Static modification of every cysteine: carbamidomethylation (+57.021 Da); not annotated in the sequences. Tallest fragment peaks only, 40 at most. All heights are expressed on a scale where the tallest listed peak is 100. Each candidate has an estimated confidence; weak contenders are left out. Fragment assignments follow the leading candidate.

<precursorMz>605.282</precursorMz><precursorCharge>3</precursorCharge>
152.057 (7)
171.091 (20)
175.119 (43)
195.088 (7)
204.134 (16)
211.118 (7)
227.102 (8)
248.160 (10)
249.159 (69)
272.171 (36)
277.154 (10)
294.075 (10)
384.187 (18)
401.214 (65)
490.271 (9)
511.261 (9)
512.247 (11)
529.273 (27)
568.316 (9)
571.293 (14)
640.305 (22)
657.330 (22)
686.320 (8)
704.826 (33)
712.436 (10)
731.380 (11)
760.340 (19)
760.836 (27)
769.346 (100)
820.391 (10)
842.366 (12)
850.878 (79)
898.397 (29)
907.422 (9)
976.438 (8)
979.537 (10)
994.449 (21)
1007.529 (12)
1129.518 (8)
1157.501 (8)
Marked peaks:
| m/z | ion |
|---|---|
| 175.119 | y_1 |
| 227.102 | internal PE |
| 249.159 | a_2 |
| 277.154 | b_2 |
| 384.187 | y_3-NH3 |
| 401.214 | y_3 |
| 511.261 | y_4-H2O |
| 512.247 | y_4-NH3 |
| 529.273 | y_4 |
| 640.305 | y_10 2+ |
| 657.330 | y_5 |
| 704.826 | y_11 2+ |
| 760.340 | y_12-H2O 2+ |
| 760.836 | y_12-NH3 2+ |
| 769.346 | y_12 2+ |
| 842.366 | y_13-NH3 2+ |
| 850.878 | y_13 2+ |
| 907.422 | b_7 |
| 976.438 | b_8-H2O |
| 994.449 | b_8 |
| 1129.518 | a_9 |
| 1157.501 | b_9 |
Top hit: LYEERESSYQQPER
Confidence: confident, 98%
Formula: C77H116N22O29
Explained intensity: 73%
Bond coverage: 10 of 13
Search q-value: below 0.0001
Protein match: PpiC domain-containing protein (SPO2145, Q5LRI3)
Observed mass: 1812.824 Da
Residues the ladder does not order: R5-S7, P12-E13

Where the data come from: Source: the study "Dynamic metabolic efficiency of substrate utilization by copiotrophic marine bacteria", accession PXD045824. The study covers Alteromonas macleodii and Ruegeria pomeroyi DSS-3. Experimental condition: strain: DSS-3; material: cells; medium: glucose + acetate. Digestion was done with trypsin. Instrument for these spectra: Orbitrap Fusion.